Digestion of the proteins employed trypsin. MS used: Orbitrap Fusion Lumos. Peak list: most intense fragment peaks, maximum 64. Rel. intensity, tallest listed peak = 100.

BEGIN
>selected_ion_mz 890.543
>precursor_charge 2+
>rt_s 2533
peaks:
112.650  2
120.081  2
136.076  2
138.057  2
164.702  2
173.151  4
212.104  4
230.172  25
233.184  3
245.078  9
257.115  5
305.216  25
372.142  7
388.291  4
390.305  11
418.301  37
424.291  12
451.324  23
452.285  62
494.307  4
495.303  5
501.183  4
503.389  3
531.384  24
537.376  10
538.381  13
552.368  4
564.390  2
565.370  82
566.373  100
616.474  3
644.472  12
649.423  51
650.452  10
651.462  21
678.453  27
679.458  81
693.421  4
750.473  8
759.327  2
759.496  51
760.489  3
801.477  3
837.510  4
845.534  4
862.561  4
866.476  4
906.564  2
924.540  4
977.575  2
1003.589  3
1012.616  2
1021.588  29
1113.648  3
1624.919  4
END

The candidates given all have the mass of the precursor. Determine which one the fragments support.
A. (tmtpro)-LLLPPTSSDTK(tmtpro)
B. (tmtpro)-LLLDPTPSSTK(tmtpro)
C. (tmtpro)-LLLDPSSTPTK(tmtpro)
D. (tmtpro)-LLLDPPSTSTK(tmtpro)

Answer: C ((tmtpro)-LLLDPSSTPTK(tmtpro)). Matched b and y ions per candidate: 5 for A, 8 for B, 11 for C and 8 for D.

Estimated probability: 99%
Ions assigned: intact tag 305.216; a1 390.305; b1 418.301; y1 451.324; a2 503.389; b2 531.384; y2 552.368; a3 616.474; b3 644.472; y3 649.423; y4 750.473; b4 759.496; y5 837.510; y6 924.540; y7-H2O 1003.589; b7-H2O 1012.616; y7 1021.588; b8-H2O 1113.648